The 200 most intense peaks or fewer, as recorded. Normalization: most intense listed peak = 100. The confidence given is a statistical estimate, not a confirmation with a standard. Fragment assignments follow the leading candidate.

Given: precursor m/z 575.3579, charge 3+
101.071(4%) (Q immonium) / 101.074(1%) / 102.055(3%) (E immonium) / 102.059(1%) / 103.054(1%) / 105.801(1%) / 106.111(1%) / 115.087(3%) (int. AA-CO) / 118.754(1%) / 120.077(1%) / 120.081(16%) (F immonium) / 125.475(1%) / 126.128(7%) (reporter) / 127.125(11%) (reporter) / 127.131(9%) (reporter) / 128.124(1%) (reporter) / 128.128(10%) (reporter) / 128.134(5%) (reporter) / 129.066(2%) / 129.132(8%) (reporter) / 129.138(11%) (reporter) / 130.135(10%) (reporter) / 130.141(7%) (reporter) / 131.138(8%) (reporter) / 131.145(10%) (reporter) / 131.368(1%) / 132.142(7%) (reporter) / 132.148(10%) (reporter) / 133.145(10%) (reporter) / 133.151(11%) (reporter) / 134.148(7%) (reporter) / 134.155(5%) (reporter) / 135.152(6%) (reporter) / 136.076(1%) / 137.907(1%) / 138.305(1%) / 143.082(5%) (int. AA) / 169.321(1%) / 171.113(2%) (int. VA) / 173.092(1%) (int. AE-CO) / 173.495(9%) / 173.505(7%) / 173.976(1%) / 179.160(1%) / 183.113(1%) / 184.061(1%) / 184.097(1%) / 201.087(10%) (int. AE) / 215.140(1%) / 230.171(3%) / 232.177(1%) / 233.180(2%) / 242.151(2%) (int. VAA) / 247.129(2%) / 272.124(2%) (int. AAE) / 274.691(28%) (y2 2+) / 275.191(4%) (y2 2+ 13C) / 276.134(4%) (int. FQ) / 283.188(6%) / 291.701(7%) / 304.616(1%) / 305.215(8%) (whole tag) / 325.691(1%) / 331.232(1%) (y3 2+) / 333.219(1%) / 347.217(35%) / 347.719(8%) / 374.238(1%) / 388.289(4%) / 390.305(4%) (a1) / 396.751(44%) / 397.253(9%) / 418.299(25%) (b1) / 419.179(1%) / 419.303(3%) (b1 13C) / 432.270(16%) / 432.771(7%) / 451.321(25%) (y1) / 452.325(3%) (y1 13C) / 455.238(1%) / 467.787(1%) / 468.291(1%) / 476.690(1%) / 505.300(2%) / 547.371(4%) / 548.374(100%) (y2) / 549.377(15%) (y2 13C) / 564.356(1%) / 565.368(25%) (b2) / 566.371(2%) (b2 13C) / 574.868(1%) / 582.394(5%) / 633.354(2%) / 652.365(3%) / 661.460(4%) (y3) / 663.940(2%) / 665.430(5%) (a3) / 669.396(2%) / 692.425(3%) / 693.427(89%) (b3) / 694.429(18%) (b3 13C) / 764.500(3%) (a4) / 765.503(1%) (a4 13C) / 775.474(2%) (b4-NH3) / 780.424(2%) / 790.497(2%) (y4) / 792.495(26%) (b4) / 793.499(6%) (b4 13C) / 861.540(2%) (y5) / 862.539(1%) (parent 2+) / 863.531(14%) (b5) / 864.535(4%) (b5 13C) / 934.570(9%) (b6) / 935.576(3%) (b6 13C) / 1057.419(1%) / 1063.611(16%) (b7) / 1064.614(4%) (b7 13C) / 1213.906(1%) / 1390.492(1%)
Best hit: (+304.21)-LFQVAAELPK(+304.21) [almost certain, 99%]
Modified residues: a TMTpro tag on the N-terminus and a TMTpro tag on K10
Calculated mass: 1723.0529 Da
Matched intensity: 75%
Backbone bonds with an ion: 9 of 9
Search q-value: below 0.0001
Protein: Serine protease FAM111A (Fam111a, Q9D2L9)
Residues: 258-267
Order not shown by the fragments: none

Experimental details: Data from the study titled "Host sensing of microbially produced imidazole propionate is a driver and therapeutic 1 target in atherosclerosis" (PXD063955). Taxon: Mus musculus. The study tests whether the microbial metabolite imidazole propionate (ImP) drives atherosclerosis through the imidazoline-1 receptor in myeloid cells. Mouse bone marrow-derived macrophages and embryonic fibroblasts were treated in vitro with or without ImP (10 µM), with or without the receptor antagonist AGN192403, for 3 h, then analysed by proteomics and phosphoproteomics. The protease here was trypsin. MS2 spectra: HCD, acquired on Orbitrap Fusion.